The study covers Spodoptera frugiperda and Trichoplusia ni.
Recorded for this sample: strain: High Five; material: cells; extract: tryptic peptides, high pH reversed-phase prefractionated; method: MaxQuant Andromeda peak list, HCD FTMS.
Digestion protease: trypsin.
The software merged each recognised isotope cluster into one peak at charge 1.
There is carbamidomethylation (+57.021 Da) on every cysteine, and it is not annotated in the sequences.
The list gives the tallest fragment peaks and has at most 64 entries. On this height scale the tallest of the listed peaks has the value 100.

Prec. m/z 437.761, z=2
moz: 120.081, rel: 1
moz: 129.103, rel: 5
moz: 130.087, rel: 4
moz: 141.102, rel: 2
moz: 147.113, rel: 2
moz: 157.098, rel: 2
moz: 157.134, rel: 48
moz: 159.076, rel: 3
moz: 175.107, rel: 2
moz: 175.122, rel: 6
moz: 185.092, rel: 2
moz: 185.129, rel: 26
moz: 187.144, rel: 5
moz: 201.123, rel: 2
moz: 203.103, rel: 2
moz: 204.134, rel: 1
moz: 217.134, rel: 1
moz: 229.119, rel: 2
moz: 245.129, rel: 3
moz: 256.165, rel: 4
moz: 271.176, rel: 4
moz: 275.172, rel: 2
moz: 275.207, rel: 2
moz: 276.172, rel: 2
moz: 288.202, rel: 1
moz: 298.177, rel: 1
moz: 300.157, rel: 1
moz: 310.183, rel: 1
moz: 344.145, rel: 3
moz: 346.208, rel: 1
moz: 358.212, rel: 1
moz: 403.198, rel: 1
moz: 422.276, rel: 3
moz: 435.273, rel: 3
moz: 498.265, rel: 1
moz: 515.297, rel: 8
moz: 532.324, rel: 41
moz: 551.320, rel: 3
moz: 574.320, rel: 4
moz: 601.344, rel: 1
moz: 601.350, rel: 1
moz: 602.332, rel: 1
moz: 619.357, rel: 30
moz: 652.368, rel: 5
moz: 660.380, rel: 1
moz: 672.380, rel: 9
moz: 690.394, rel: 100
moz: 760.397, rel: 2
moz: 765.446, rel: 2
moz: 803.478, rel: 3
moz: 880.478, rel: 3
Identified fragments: 690.394 [y6] | 157.134 [a2] | 532.324 [y4] | 619.357 [y5] | 185.129 [b2] | 672.380 [y6-18] | 515.297 [y4-17] | 175.122 [y1] | 256.165 [b3] | 271.176 [y2-17] | 435.273 [y3] | 159.076 [int AS] | 245.129 [int PF] | 803.478 [y7] | 157.098 [int SP-28] | 185.092 [int SP] | 288.202 [y2] | 120.081 [F immonium] | 358.212 [int PFI] | 217.134 [int PF-28] | 403.198 [int ASPF] | 310.183 [y5^2] | 601.344 [y5-18] | 602.332 [y5-17]
Top hit: ALASPFIR (prob. 0.99)
Modified residues: none
Calculated monoisotopic mass: 873.5072 Da
Matched intensity: 82%
Cleavages seen: 7 of 7
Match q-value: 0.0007
Neutral mass: 873.507 Da